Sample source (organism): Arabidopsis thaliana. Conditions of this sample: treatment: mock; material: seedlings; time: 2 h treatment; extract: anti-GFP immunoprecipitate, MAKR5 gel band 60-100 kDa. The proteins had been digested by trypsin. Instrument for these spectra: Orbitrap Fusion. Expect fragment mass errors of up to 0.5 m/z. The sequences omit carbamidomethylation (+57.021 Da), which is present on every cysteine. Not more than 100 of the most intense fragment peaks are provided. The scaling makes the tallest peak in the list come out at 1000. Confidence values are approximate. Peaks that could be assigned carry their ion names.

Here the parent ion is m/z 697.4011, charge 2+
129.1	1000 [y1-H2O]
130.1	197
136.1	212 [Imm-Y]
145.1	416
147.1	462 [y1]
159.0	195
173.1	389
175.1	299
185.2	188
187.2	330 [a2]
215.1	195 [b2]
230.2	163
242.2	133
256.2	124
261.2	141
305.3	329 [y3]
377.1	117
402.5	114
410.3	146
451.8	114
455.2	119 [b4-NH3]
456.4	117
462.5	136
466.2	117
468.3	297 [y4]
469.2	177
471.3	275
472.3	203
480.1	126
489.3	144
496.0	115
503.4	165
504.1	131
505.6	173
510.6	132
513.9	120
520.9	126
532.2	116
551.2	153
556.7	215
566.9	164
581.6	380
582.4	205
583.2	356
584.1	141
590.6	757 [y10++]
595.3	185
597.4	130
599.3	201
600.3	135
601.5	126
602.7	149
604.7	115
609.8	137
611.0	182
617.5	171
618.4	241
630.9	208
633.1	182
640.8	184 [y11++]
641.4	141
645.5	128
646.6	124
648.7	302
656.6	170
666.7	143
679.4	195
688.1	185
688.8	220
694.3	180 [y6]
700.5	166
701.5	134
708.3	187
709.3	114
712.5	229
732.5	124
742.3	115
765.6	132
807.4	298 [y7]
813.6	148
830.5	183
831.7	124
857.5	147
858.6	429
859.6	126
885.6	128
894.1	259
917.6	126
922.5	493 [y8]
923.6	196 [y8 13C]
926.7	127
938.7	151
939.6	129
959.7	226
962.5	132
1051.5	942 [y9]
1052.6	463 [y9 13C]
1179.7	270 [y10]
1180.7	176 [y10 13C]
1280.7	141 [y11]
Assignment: LTKEDIILYSAK (99%)
Elemental formula: C64H108N14O20
Intensity explained: 33%
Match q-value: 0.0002
Stretches of unproven order: S10-A11